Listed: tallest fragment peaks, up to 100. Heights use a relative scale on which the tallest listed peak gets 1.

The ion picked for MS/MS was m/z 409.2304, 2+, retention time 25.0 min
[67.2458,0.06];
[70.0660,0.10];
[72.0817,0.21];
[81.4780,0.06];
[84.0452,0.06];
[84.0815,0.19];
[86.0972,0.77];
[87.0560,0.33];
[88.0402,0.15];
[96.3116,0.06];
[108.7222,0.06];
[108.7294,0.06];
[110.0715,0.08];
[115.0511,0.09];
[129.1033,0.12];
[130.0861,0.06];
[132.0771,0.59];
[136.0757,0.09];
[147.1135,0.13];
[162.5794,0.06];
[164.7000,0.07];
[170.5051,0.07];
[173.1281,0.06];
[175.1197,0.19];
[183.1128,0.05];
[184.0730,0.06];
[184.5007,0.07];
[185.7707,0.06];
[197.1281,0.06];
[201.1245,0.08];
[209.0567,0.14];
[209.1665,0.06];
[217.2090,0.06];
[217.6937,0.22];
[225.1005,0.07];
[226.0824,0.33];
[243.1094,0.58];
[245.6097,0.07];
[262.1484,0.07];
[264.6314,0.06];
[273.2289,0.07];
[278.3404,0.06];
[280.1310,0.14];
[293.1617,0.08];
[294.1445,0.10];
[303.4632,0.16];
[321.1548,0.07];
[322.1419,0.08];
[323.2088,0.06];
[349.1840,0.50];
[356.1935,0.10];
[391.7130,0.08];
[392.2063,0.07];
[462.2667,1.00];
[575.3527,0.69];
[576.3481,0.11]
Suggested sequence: NQIISSR
Chance of being right: 0.99
Mass error: +1.1 ppm
Explained intensity: 54%
Species: Drosophila melanogaster
Annotated peaks: 84.0452 immonium Q-NH3, 86.0972 immonium L/I, 87.0560 a1, 173.1281 int(IS-CO), 175.1197 y1, 183.1128 int(IS-H2O), 201.1245 int(IS), 225.1005 b2-H2O, 226.0824 b2-NH3, 243.1094 b2, 262.1484 y2, 349.1840 y3, 356.1935 b3, 462.2667 y4, 575.3527 y5

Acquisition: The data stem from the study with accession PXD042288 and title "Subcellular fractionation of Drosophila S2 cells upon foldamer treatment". The analysed material came from Drosophila melanogaster. Cells were separated with a subcellular protein fractionation kit with an adapted MNase step, then digested by iST with SP3. Peptides were run on nanoLC C18 with a 50-min gradient and DDA on a Q Exactive HF or Orbitrap Exploris 480. Recorded for this sample: material: cultured cells; medium: Schneider's Drosophila medium; time: 48 h. Peptides were generated by digestion with trypsin. Fragmentation: HCD; instrument: Q Exactive HF.